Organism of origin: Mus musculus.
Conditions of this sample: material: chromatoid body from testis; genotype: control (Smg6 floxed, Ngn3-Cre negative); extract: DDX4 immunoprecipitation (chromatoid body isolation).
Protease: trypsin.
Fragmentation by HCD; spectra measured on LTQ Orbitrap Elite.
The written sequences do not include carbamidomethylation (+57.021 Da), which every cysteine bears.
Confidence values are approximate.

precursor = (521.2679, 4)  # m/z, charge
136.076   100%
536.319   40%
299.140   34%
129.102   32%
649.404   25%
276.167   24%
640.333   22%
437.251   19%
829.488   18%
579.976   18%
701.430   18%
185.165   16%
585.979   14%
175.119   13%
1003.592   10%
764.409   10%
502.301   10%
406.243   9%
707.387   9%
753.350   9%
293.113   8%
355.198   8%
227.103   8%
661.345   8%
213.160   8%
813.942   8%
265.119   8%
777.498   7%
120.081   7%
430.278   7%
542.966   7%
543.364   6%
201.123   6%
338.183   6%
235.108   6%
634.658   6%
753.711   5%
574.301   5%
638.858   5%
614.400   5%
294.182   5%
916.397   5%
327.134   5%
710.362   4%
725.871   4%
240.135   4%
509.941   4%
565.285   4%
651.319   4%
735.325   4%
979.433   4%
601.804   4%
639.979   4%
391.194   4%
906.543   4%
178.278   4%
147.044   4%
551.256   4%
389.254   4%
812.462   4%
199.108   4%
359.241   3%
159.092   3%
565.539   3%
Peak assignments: {"175.12": "y1", "338.18": "y2", "437.25": "y3", "536.32": "y4", "649.40": "y5", "777.50": "y6", "389.25": "y6²⁺", "906.54": "y7", "1003.59": "y8", "502.30": "y8²⁺", "638.86": "y10²⁺", "707.39": "y11²⁺", "764.41": "y12²⁺", "509.94": "y12³⁺", "813.94": "y13²⁺", "542.97": "y13³⁺", "585.98": "y14³⁺", "640.33": "y15³⁺", "327.13": "b2", "299.14": "a2", "185.17": "internal-IV-CO", "199.11": "internal-PE-CO", "213.16": "internal-IV", "227.10": "internal-PE", "265.12": "internal-YE-CO", "293.11": "internal-YE", "355.20": "internal-PEK", "136.08": "immonium Y"}
Potential peptides:
* YYEVNHCLPEKIVVYR - secure
Modifications: only the fixed ones
Chemical formula: C96H144N24O26S
Monoisotopic mass: 2081.0404 Da
Intensity explained: 61%
Bonds covered: 14 of 15
Protein: Piwi-like protein 2 (Piwil2, Q8CDG1)
Residues: 797-812